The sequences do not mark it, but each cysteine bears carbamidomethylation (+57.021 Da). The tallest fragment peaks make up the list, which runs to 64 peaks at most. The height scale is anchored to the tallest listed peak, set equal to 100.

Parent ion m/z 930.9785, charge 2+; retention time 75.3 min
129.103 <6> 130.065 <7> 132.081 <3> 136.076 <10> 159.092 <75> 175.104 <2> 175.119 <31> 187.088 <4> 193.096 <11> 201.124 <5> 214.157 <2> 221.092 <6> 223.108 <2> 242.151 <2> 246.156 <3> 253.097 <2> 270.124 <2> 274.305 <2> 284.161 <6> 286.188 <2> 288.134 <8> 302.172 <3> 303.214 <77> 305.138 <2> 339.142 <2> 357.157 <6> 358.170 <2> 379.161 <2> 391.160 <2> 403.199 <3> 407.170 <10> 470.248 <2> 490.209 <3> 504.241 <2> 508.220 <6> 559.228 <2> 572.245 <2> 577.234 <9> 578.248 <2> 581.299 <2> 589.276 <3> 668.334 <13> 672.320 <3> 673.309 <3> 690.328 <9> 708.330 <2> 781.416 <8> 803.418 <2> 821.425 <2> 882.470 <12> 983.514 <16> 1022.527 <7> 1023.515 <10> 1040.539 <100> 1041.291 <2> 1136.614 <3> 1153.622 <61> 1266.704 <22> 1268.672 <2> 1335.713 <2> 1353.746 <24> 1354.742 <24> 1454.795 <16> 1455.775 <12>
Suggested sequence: GYWTSLVGTTITYDKR
Estimated confidence: secure, 99%
Could also be: n/a
PTMs: none | Error: +0.4 ppm | Bonds covered: 8 of 15 | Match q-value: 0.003 | Measured neutral mass: 1859.942 Da
Identified fragments:
129.103 <6> [n/a] 130.065 <7> [n/a] 132.081 <3> [n/a] 136.076 <10> [immonium Y] 159.092 <75> [immonium W] 175.104 <2> [n/a] 175.119 <31> [y1] 187.088 <4> [n/a] 193.096 <11> [a2] 201.124 <5> [int. SL] 214.157 <2> [n/a] 221.092 <6> [b2] 223.108 <2> [n/a] 242.151 <2> [n/a] 246.156 <3> [n/a] 253.097 <2> [n/a] 270.124 <2> [int. WT-H2O] 274.305 <2> [n/a] 284.161 <6> [int. TSL-H2O] 286.188 <2> [y2-NH3] 288.134 <8> [int. WT] 302.172 <3> [int. TSL] 303.214 <77> [y2] 305.138 <2> [n/a] 339.142 <2> [n/a] 357.157 <6> [n/a] 358.170 <2> [n/a] 379.161 <2> [n/a] 391.160 <2> [n/a] 403.199 <3> [n/a] 407.170 <10> [b3] 470.248 <2> [n/a] 490.209 <3> [b4-H2O] 504.241 <2> [n/a] 508.220 <6> [b4] 559.228 <2> [n/a] 572.245 <2> [n/a] 577.234 <9> [b5-H2O] 578.248 <2> [n/a] 581.299 <2> [y4] 589.276 <3> [n/a] 668.334 <13> [n/a] 672.320 <3> [n/a] 673.309 <3> [n/a] 690.328 <9> [b6-H2O] 708.330 <2> [b6] 781.416 <8> [n/a] 803.418 <2> [n/a] 821.425 <2> [n/a] 882.470 <12> [n/a] 983.514 <16> [n/a] 1022.527 <7> [n/a] 1023.515 <10> [n/a] 1040.539 <100> [n/a] 1041.291 <2> [n/a] 1136.614 <3> [n/a] 1153.622 <61> [y10] 1266.704 <22> [y11] 1268.672 <2> [n/a] 1335.713 <2> [y12-H2O] 1353.746 <24> [y12] 1354.742 <24> [y12 iso1] 1454.795 <16> [y13] 1455.775 <12> [n/a]

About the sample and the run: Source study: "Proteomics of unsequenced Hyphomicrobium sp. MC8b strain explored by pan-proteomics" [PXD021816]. The sample was obtained from Hyphomicrobium sp. MC8b. The sample: strain: MC8b; material: cells; medium: mineral minimal medium; time: exponential phase; genome: PRJEB40967. Enzyme used for proteolysis: trypsin. Instrument used: Q Exactive HF.